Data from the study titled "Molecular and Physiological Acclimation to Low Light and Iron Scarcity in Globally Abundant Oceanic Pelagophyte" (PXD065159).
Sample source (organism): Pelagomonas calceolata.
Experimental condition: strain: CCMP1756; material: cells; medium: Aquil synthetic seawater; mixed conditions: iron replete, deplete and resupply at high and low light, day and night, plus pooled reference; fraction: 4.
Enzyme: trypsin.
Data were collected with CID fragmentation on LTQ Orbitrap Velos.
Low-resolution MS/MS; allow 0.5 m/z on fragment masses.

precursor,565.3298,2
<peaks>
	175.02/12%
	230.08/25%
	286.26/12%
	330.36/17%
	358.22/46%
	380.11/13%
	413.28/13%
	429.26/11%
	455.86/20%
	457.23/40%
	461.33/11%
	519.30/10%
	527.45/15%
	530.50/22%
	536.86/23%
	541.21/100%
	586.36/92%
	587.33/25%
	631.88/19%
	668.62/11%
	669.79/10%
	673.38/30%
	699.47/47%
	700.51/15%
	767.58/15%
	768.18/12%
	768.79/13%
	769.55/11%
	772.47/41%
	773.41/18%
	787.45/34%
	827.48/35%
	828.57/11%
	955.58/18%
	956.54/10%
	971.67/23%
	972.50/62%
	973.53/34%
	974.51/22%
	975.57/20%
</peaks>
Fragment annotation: 175.02 -> y1; 673.38 -> y5; 772.47 -> y6; 358.22 -> b1; 457.23 -> b2; 586.36 -> b3; 699.47 -> b4; 827.48 -> b5; 955.58 -> b6; 286.26 -> y2-NH3; 413.28 -> y3-H2O; 330.36 -> a1; 429.26 -> a2; 587.33 -> b3 13C; 700.51 -> b4 13C; 773.41 -> y6 13C; 828.57 -> b5 13C; 956.54 -> b6 13C
Possible sequences:
- [TMT6plex]-QVELQQR, very high, 99%
Chemical formula: C45[13C]4H85N14[15N]O15
Monoisotopic mass: 1128.6454 Da
Precursor error: -0.3 ppm
Share of listed intensity explained: 48%
Bonds covered: 6 of 6
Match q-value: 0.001
Protein: 1,3-beta-glucan synthase (PECAL_6P01020, A0A8J2T241)
Residues: 2197-2203
Taxon: Pelagomonas calceolata
Order not fixed by the main ion series: none